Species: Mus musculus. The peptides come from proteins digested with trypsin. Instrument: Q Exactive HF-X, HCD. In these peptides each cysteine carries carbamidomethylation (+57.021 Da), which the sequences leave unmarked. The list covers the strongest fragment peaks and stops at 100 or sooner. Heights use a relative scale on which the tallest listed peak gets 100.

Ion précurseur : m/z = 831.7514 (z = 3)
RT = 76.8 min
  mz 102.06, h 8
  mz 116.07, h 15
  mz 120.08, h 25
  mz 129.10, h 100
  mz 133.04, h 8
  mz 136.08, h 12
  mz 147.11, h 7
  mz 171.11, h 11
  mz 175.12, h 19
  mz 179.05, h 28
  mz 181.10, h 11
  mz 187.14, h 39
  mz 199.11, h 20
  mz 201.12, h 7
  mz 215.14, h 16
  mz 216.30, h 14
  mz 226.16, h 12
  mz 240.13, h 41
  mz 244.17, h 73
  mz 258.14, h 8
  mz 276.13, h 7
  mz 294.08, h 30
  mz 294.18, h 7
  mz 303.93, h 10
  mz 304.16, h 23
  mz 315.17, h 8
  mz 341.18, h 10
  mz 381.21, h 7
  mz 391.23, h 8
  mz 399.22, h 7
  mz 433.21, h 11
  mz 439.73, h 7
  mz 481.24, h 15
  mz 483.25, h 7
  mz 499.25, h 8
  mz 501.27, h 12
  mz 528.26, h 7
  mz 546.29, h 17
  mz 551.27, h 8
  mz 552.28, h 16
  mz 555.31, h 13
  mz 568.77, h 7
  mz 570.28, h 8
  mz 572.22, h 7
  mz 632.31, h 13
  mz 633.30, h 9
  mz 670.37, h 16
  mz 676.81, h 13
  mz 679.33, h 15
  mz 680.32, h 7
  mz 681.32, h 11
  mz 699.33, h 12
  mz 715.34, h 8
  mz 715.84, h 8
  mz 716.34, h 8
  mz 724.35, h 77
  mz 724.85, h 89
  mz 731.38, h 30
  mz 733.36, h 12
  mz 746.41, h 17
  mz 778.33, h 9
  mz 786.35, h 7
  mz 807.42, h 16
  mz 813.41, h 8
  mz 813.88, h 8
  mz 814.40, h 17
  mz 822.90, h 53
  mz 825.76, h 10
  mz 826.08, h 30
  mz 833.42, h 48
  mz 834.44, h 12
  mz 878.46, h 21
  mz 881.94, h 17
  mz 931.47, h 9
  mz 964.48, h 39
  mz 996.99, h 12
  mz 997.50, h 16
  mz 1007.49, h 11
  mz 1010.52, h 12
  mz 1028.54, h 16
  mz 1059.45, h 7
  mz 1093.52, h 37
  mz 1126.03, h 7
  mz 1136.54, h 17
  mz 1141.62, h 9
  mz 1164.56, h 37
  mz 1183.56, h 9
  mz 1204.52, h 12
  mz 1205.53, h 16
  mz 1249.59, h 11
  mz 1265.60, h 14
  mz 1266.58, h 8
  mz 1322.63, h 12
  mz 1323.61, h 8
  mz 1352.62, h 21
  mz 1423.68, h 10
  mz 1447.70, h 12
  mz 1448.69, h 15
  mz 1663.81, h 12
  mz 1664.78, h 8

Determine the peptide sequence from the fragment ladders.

Neutral mass 2492.232 Da (precursor m/z 831.7514, 3+).

y series, reading in from the C-terminus, initial value water plus a proton (19.018):
y1 147.11: +128.09 = K
y2 244.17: +97.06 = P
y3 391.23: +147.06 = F
y4 551.27: +160.04 = C(+57.02)
y5 679.33: +128.06 = Q
y6 807.42: +128.09 = K
y7 878.46: +71.04 = A
y8 1007.49: +129.03 = E
y9 1136.54: +129.05 = E
y10 1265.60: +129.06 = E
y11 1352.62: +87.02 = S
y? 1663.81: +311.19 = an unread stretch
From the last y ion up to MH+: 829.43 = an unread stretch

b-ion series, N-terminus onward, starting at 1.007 (a proton):
b? 315.17: +314.16 = possibly K + W
b? 501.27: +186.10 = possibly S + V
b? 632.31: +131.04 = M
b? 731.38: +99.07 = V
b? 1028.54: +297.16 = an unread stretch
b? 1141.62: +113.08 = L/I

b 731.38 plus y 1663.81 differs from the neutral mass plus two protons by 99.06 = V
b 1028.54 plus y 1663.81 differs from the neutral mass plus two protons by 198.10 = possibly P + T

Result: {314.16}{186.10}MVV{198.10}LSEEEAKQCFPK, incomplete where a mass is shown. L = Leu or Ile.

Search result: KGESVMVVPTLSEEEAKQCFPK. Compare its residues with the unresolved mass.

Gap 314.16 -> KGE (314.159)
Gap 186.10 -> SV (186.100)
Gap 198.10 -> PT (198.100)
The whole peptide comes to 2492.229 Da, against 2492.232 measured.

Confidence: secure, 99%
Explained peaks: 102.06 -> Imm-E | 120.08 -> Imm-F | 129.10 -> y1-H2O | 133.04 -> Imm-C(cam) | 147.11 -> y1 | 226.16 -> y2-H2O | 244.17 -> y2 | 276.13 -> y4 2+ | 315.17 -> b3 | 391.23 -> y3 | 439.73 -> y7 2+ | 483.25 -> b5-H2O | 501.27 -> b5 | 528.26 -> internal PTLSE | 551.27 -> y4 | 568.77 -> y9 2+ | 632.31 -> b6 | 633.30 -> y10 2+ | 676.81 -> y11 2+ | 679.33 -> y5 | 724.35 -> y12-H2O 2+ | 724.85 -> y12-NH3 2+ | 731.38 -> b7 | 733.36 -> y12 2+ | 807.42 -> y6 | 813.41 -> b8-NH3 | 825.76 -> prec-H2O 3+ | 826.08 -> prec-NH3 3+ | 878.46 -> y7 | 881.94 -> y15 2+ | 931.47 -> y16 2+ | 996.99 -> y17 2+ | 997.50 -> y17 2+ M+1 | 1007.49 -> y8 | 1010.52 -> b10-H2O | 1028.54 -> b10 | 1136.54 -> y9 | 1141.62 -> b11 | 1265.60 -> y10 | 1352.62 -> y11 | 1447.70 -> y12-H2O | 1448.69 -> y12-NH3 | 1663.81 -> y14